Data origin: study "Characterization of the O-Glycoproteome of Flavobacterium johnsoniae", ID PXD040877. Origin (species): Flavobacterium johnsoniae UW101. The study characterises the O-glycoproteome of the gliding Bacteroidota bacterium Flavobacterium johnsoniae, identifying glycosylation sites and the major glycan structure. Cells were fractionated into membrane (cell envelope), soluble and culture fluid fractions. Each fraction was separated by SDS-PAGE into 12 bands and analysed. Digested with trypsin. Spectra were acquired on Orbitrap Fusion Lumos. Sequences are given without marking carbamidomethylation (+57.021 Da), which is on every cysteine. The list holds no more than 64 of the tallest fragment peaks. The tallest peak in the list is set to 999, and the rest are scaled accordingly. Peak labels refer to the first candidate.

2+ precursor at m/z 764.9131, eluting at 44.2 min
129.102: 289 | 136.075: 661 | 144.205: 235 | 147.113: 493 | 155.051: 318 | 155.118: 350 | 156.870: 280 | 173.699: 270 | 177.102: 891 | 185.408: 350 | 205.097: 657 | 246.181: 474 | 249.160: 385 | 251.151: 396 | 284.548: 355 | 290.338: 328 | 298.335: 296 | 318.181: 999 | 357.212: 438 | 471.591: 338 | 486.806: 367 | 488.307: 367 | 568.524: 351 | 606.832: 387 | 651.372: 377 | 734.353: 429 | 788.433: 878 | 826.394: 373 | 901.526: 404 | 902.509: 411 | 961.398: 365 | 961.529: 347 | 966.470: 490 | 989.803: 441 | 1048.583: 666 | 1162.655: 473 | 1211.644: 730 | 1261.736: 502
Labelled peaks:
y1: 147.113
y2: 246.181
y4: 488.307
y5: 651.372
y6: 788.433
y8: 1048.583
y9: 1211.644
b2: 205.097
b3: 318.181
y1-H2O: 129.102
y3-H2O: 357.212
a2: 177.102
int(LH): 251.151
immonium Y: 136.075
Assignment: GFIYFLHYLEVK
Assignment confidence: 99%
Mods: none; Elemental formula: C78H109N15O17; Monoisotopic mass: 1527.8126 Da; Cleavages seen: 8 of 11; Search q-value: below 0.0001; Organism: Flavobacterium johnsoniae; Neutral mass: 1527.812 Da; Residues whose order the peaks leave open: G1-F2, F5-L6, L9-E10